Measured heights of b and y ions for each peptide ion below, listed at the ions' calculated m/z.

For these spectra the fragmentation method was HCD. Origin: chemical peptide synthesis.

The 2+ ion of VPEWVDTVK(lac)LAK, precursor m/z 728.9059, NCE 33
* 1131.641 -> 100 [y9]
* 846.493 -> 92 [y7]
* 945.562 -> 89 [y8]
* 679.372 -> 55 [y11²⁺]
* 1260.683 -> 49 [y10]
* 531.350 -> 36 [y4]
* 326.171 -> 35 [b3]
* 197.128 -> 32 [b2]
* 731.466 -> 31 [y6]
* 512.250 -> 29 [b4]
* 218.150 -> 23 [y2]
* 331.234 -> 20 [y3]
* 147.113 -> 17 [y1]
* 630.419 -> 13 [y5]
* 1357.736 -> 10 [y11]
* 827.393 -> 8 [b7]
* 926.462 -> 7 [b8]
* 611.319 -> 5 [b5]
* 726.346 -> 4 [b6]
* 1126.578 -> 3 [b9]
* 566.324 -> 2 [y9²⁺]
* 563.793 -> 1 [b9²⁺]
* 1239.662 -> 1 [b10]
* 630.845 -> 1 [y10²⁺]

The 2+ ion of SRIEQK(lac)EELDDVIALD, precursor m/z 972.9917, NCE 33
* 1415.665 -> 100 [b11]
* 1072.527 -> 60 [b8]
* 1514.733 -> 51 [b12]
* 943.484 -> 38 [b7]
* 814.442 -> 31 [b6]
* 708.336 -> 22 [b11²⁺]
* 1300.638 -> 20 [b10]
* 614.326 -> 20 [b5]
* 247.129 -> 17 [y2]
* 1185.611 -> 16 [b9]
* 536.767 -> 15 [b8²⁺]
* 1698.854 -> 11 [b14]
* 1627.817 -> 11 [b13]
* 593.309 -> 9 [b9²⁺]
* 486.267 -> 9 [b4]
* 244.140 -> 8 [b2]
* 757.870 -> 7 [b12²⁺]

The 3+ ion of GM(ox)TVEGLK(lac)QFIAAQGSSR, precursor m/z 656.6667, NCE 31
* 676.337 -> 100 [y7]
* 789.421 -> 53 [y8]
* 605.300 -> 45 [y6]
* 406.204 -> 30 [y4]
* 534.263 -> 28 [y5]
* 175.119 -> 19 [y1]
* 1064.548 -> 19 [y10]
* 205.064 -> 17 [b2]
* 306.112 -> 14 [b3]
* 1032.503 -> 10 [b9]
* 704.328 -> 8 [b7]
* 395.214 -> 8 [y8²⁺]
* 262.151 -> 7 [y2]
* 349.183 -> 6 [y3]
* 405.180 -> 5 [b4]
* 303.154 -> 3 [y6²⁺]
* 904.444 -> 3 [b8]
* 1179.571 -> 3 [b10]
* 632.836 -> 3 [y11²⁺]
* 267.635 -> 3 [y5²⁺]
* 782.410 -> 2 [y14²⁺]
* 591.244 -> 2 [b6]
* 452.726 -> 2 [b8²⁺]
* 516.755 -> 1 [b9²⁺]
* 175.095 -> 1 [y3²⁺]
* 831.944 -> 1 [y15²⁺]
* 897.441 -> 1 [b17²⁺]
* 1264.664 -> 1 [y11]
* 1434.770 -> 1 [y13]

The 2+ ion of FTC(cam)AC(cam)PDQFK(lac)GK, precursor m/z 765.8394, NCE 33
* 891.457 -> 100 [y7]
* 404.250 -> 22 [y3]
* 551.319 -> 17 [y4]
* 204.134 -> 17 [y2]
* 679.377 -> 12 [y5]
* 249.123 -> 9 [b2]
* 794.404 -> 9 [y6]
* 147.113 -> 3 [y1]
* 446.232 -> 2 [y7²⁺]

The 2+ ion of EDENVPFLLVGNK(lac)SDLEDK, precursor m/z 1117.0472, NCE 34
* 1077.506 -> 100 [y9]
* 1646.864 -> 89 [y14]
* 1176.574 -> 48 [y10]
* 245.077 -> 47 [b2]
* 706.325 -> 36 [y6]
* 1289.658 -> 36 [y11]
* 147.113 -> 35 [y1]
* 906.441 -> 32 [y7]
* 488.162 -> 25 [b4]
* 504.266 -> 24 [y4]
* 374.119 -> 24 [b3]
* 262.140 -> 23 [y2]
* 619.293 -> 21 [y5]
* 587.231 -> 17 [b5]
* 391.182 -> 16 [y3]

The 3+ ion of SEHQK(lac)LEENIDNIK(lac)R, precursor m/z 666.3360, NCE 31
* 717.389 -> 100 [y5]
* 175.119 -> 55 [y1]
* 602.362 -> 39 [y4]
* 682.315 -> 25 [b5]
* 1167.528 -> 24 [b9]
* 830.473 -> 24 [y6]
* 795.400 -> 22 [b6]
* 924.442 -> 20 [b7]
* 488.319 -> 15 [y3]
* 944.516 -> 14 [y7]
* 375.235 -> 14 [y2]
* 482.199 -> 12 [b4]
* 1073.559 -> 11 [y8]
* 584.267 -> 11 [b9²⁺]
* 415.740 -> 11 [y6²⁺]
* 341.661 -> 10 [b5²⁺]
* 398.203 -> 10 [b6²⁺]
* 354.141 -> 8 [b3]
* 1053.485 -> 8 [b8]
* 217.082 -> 6 [b2]
* 527.246 -> 5 [b8²⁺]
* 640.810 -> 5 [b10²⁺]
* 472.762 -> 5 [y7²⁺]
* 462.725 -> 4 [b7²⁺]
* 658.346 -> 3 [y10²⁺]
* 601.804 -> 3 [y9²⁺]
* 1202.601 -> 2 [y9]
* 755.344 -> 1 [b12²⁺]
* 359.198 -> 1 [y5²⁺]
* 698.323 -> 1 [b11²⁺]

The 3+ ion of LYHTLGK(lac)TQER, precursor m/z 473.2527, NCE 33
* 533.268 -> 100 [y4]
* 175.119 -> 44 [y1]
* 432.220 -> 42 [y3]
* 414.214 -> 26 [b3]
* 304.162 -> 23 [y2]
* 515.261 -> 22 [b4]
* 790.405 -> 18 [y6]
* 1004.537 -> 16 [y8]
* 986.531 -> 9 [b8]
* 903.489 -> 9 [y7]
* 733.384 -> 8 [y5]
* 628.345 -> 8 [b5]
* 885.483 -> 8 [b7]
* 685.367 -> 8 [b6]
* 367.196 -> 4 [y5²⁺]
* 571.302 -> 4 [y9²⁺]
* 443.245 -> 3 [b7²⁺]
* 267.138 -> 3 [y4²⁺]